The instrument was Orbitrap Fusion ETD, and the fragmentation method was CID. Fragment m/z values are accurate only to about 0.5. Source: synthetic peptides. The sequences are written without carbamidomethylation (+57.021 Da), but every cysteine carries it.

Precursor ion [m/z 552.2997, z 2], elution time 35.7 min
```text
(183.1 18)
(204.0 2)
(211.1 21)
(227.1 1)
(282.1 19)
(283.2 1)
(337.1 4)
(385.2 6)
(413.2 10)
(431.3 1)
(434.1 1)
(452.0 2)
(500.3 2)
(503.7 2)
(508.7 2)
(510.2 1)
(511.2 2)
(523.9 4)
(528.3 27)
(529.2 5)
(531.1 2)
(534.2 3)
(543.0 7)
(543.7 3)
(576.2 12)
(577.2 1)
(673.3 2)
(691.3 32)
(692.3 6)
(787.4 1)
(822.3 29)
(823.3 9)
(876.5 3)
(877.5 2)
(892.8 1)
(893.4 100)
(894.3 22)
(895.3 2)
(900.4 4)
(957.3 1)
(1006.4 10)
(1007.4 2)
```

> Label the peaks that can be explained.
[(893.4, "y8"), (691.3, "y6"), (822.3, "y7"), (528.3, "y5"), (894.3, "y8 iso1"), (211.1, "b2"), (282.1, "b3"), (183.1, "a2"), (576.2, "b5"), (413.2, "b4"), (1006.4, "y9"), (823.3, "y7 iso1"), (385.2, "a4"), (692.3, "y6 iso1"), (529.2, "y5 iso1"), (900.4, "b8"), (876.5, "y8-17"), (1007.4, "y9 iso1"), (673.3, "b6"), (204.0, "y2"), (877.5, "y8-17 iso1"), (577.2, "b5 iso1")]

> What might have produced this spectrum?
{"PLAMYPNLGK": 0.99}

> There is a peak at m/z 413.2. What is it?
Identity of m/z 413.2: b4 - the first 4 residues (PLAM), charge 1+.

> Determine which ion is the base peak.
m/z 893.4 represents y8, namely the last 8 residues (AMYPNLGK), charge 1+.